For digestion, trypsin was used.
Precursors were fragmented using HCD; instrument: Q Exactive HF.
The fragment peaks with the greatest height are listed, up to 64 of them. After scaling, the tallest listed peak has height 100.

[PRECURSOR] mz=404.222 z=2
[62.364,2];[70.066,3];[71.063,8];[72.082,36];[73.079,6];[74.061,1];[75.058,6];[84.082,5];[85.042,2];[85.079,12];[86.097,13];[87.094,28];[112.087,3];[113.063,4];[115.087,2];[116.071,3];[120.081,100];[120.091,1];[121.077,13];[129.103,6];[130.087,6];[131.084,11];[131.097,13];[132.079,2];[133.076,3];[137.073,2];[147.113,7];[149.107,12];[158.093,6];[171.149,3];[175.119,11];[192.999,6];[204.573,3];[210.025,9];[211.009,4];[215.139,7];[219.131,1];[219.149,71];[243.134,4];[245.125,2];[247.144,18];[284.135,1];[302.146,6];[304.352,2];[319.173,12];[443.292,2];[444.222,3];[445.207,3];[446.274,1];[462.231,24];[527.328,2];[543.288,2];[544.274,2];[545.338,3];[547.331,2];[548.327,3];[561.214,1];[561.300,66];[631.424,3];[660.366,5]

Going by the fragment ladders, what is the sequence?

Precursor: m/z 404.222; charge: 2+; neutral mass: 806.429 Da.

For the y series, read from the C-terminus and start from water plus a proton (19.018):
y1 175.119: +156.101 = R
y3 319.173: +144.054 = maybe G + S; order not shown
y4 462.231: +143.058 = E(+14.02)
y5 561.300: +99.069 = V
y6 660.366: +99.066 = V
Step from the final y ion to the whole peptide (MH+): 147.07 = F

What the steps support is FVVE(me)[144.054]R; they leave the rest open.

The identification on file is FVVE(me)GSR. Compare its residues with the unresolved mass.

144.054: GS, 144.053 by calculation
Total: 806.429 Da calculated, 806.429 Da from the precursor.

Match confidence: good, 90%
Peak assignments:
  175.119 y1
  319.173 y3
  462.231 y4
  561.300 y5
  660.366 y6
  247.144 b2
  158.093 y1-NH3
  245.125 y2-NH3
  302.146 y3-NH3
  444.222 y4-H2O
  445.207 y4-NH3
  543.288 y5-H2O
  544.274 y5-NH3
  219.149 a2
  215.139 internal VE(me)-CO
  243.134 internal VE(me)
  72.082 V immonium
  112.087 R-NH3 immonium
  120.081 F immonium